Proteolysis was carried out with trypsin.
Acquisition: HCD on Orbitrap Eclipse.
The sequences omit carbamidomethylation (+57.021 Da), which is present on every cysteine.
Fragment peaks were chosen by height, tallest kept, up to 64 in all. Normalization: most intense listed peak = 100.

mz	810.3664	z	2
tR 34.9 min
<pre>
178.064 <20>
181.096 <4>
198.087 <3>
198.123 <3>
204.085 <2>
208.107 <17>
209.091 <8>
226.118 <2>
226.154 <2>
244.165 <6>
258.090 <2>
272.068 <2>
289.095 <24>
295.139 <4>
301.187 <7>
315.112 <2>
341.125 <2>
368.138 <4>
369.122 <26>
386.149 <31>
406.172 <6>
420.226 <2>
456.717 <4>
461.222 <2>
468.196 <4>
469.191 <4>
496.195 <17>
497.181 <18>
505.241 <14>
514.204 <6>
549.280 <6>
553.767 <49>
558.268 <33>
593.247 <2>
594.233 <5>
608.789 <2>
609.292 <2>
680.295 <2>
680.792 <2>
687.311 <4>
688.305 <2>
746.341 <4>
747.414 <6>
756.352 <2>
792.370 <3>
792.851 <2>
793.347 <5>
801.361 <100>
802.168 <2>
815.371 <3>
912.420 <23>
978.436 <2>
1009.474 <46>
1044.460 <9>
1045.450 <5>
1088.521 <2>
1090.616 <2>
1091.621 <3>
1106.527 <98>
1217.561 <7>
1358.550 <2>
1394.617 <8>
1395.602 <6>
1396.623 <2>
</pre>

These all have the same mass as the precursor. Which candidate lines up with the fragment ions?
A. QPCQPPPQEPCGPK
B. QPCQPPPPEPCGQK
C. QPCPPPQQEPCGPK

QPCQPPPQEPCGPK, listed as A. For the b and y ions, the match counts are 17 for A, 12 for B and 10 for C.

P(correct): 99%
Explained peaks:
prec-H2O 2+ 801.36
y10 1106.53
y10 2+ 553.77
y9 1009.47
y5 558.27
b3 386.15
b3-NH3 369.12
internal-CQ 289.10
y8 912.42
b4-NH3 497.18
b2-H2O 208.11
b4-H2O 496.20
y9 2+ 505.24
b9-H2O 1044.46
y12 1394.62
b2-NH3 209.09
y11-NH3 1217.56
y3 301.19
b4 514.20
y2 244.17
b5-NH3 594.23
y8 2+ 456.72
b3-H2O 368.14
y13 2+ 746.34
y6 687.31
a2 198.12
y7 815.37
b5-H2O 593.25
y11-H2O 2+ M+1 609.29
internal-PC 258.09
y10-H2O 1088.52
y11-H2O 2+ 608.79
b2 226.12
b12-H2O 1358.55
internal-PCG 315.11
internal-QPPP 420.23
y4 461.22
y2-H2O 226.15